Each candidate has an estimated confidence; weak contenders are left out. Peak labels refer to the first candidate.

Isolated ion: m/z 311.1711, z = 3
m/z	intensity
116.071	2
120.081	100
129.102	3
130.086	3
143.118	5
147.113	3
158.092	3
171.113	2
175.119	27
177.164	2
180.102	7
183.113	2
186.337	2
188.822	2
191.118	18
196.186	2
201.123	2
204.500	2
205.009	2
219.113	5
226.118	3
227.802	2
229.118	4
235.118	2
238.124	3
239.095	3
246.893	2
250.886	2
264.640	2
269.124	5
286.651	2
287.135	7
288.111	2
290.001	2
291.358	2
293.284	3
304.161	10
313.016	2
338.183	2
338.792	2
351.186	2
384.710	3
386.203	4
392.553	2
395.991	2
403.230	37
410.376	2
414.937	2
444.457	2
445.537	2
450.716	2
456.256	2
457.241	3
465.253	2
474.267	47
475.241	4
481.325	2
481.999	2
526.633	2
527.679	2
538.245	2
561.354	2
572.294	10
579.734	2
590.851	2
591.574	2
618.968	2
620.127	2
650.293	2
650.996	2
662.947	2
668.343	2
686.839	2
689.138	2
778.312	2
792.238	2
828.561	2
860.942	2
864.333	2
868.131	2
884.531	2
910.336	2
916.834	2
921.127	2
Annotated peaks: imm(F) at 120.081; a2 at 129.102; int. AV-CO at 143.118; y1-NH3 at 158.092; int. AV at 171.113; y1 at 175.119; int. VE-CO at 201.123; int. PGA at 226.118; int. VE at 229.118; y2-NH3 at 287.135; b3 at 304.161; y3-NH3 at 386.203; y3 at 403.230; y4-H2O at 456.256; y4-NH3 at 457.241; y4 at 474.267
Assignment: GVFPGAVER - good, 90%
Molecular formula: C42H66N12O12; Monoisotopic mass: 930.4923 Da; Precursor mass error: -0.9 ppm; Bond coverage: 4 of 8; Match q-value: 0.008; Organism: Chlamydomonas reinhardtii; Measured neutral mass: 930.491 Da

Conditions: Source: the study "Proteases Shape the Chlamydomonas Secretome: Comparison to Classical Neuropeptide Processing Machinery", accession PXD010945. Taxonomy: Chlamydomonas reinhardtii. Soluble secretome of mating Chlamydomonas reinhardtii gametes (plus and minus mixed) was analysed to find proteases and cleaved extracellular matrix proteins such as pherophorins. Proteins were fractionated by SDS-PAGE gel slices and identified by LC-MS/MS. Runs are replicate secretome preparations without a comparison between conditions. The sample: material: soluble secretome of mating gametes; extract: SDS-PAGE gel slice, tryptic digest. Enzyme: trypsin. Data were collected on Orbitrap Fusion.